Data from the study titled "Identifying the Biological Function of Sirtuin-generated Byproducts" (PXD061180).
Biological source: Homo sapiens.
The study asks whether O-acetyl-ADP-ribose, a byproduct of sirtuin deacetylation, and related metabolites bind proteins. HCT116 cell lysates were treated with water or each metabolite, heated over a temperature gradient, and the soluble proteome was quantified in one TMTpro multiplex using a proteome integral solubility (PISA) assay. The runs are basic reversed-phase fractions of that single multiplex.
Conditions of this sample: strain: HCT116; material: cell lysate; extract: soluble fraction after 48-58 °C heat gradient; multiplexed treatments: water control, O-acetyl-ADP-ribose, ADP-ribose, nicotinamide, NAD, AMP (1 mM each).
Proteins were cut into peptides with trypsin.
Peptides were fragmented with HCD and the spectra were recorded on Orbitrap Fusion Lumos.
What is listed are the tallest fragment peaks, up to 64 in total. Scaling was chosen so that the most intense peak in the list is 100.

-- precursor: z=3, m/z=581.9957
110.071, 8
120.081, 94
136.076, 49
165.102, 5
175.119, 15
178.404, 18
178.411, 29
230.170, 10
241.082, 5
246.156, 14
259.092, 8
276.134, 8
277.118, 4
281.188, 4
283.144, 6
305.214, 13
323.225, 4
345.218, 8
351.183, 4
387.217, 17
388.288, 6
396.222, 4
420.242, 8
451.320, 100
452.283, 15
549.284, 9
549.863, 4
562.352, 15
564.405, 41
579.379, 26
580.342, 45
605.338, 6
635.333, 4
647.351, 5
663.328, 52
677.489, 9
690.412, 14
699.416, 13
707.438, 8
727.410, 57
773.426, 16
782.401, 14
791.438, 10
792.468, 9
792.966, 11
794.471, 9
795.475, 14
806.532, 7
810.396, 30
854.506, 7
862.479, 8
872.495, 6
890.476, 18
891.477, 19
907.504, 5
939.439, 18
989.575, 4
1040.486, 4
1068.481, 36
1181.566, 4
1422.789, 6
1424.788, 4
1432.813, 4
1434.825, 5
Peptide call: [TMTpro]-FQFYFQQK[TMTpro] 99%
PTMs: a TMTpro tag on the N-terminus and a TMTpro tag on K8
Molecular formula: C73[13C]14H124N14[15N]4O19
Theoretical neutral mass: 1742.9641 Da
Precursor error: +0.7 ppm
Share of listed intensity explained: 50%
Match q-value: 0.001
Protein: Choline/ethanolamine kinase (CHKB, Q9Y259)
Residues: 378-385
Species: Homo sapiens
Precursor neutral mass: 1742.965 Da
Order taken from the database: none
Matched peaks: 451.320 is y(1); 120.081 is imm(F); 727.410 is b(3); 136.076 is imm(Y); 580.342 is b(2); 579.379 is y(2); 891.477 is b(4) M+1; 890.476 is b(4); 452.283 is b(1); 562.352 is y(2)-NH3; 690.412 is y(3)-NH3; 699.416 is a(3); 305.214 is tag ion; 707.438 is y(3); 862.479 is a(4); 276.134 is int. QF; 854.506 is y(4); 872.495 is precursor++